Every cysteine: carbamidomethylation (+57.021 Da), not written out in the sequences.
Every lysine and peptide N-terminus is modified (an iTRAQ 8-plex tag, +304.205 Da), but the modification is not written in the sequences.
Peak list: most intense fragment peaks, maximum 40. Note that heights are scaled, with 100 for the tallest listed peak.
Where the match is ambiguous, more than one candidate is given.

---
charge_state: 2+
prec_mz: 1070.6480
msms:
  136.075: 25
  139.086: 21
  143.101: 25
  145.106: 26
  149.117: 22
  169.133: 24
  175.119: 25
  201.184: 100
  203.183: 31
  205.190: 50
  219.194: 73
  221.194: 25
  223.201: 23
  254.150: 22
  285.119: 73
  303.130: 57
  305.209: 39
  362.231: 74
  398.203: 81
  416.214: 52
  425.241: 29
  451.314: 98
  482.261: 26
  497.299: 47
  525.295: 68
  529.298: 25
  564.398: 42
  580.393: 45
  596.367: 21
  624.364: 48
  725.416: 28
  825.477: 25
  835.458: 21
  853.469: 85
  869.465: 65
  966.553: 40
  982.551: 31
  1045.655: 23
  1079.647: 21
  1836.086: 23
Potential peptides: {"GYVTQIIGP[Oxidation]VLDIK": "65%", "something unlisted": "35%"}
Peaks accounted for: 136.075 -> imm(Y) | 305.209 -> intact tag | 362.231 -> b1 | 451.314 -> y1 | 497.299 -> a2 | 525.295 -> b2 | 564.398 -> y2 | 596.367 -> a3 | 624.364 -> b3 | 725.416 -> b4 | 825.477 -> a5 | 835.458 -> b5-H2O | 853.469 -> b5 | 966.553 -> b6 | 1079.647 -> b7

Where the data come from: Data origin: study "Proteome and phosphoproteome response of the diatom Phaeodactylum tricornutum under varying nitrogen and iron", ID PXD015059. Organism of origin: Phaeodactylum tricornutum. Proteins were subjected to digestion with trypsin. For these measurements the instrument was LTQ Orbitrap Velos.